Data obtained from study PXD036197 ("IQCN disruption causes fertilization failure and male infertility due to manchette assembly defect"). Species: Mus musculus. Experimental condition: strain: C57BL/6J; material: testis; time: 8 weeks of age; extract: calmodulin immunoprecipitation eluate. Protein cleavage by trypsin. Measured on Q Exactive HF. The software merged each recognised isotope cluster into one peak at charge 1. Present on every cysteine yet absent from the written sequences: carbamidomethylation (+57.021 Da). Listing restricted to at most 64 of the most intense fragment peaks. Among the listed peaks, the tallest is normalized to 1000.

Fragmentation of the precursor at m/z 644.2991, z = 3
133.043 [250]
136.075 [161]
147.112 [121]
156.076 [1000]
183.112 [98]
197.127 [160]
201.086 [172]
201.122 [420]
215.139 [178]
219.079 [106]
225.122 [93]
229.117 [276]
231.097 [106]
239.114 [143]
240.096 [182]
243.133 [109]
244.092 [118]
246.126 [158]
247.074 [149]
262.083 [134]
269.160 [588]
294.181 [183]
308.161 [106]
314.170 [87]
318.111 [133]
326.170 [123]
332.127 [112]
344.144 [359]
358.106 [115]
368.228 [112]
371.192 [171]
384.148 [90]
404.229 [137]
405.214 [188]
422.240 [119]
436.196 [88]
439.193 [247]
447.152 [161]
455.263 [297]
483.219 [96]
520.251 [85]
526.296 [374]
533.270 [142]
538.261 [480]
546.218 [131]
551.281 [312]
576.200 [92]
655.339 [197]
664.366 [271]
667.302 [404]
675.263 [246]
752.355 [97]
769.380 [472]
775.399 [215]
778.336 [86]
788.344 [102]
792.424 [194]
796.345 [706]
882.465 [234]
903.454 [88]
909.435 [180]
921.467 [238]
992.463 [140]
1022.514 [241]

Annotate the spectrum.
y1 156.076, y2 269.160, y3 368.228, y4 455.263, y5 526.296, y6 655.339, y7 769.380, y8 882.465, b2 229.117, b3 344.144, b5 546.218, b6 675.263, b7 788.344, y7-NH3 752.355, a2 201.122, int(AEL) 314.170, int(DMA) 318.111, int(MAE) 332.127, int(EDMA) 447.152, C(cam) immonium 133.043

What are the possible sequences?
VEDMAELTCLNEASVLH
ID confidence: very strong, 99%

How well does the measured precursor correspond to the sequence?
The theoretical value, m/z 644.3010, yields a relative error of -3.0 ppm.

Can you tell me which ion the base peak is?
The ion observed at m/z 156.076 is y1. It represents the last residue (H), charge 1+.

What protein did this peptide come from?
Myosin-10 (Myh10, Q61879), residues 87 to 103; it is shared, with other genes numbering 2.

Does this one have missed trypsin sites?
It has none.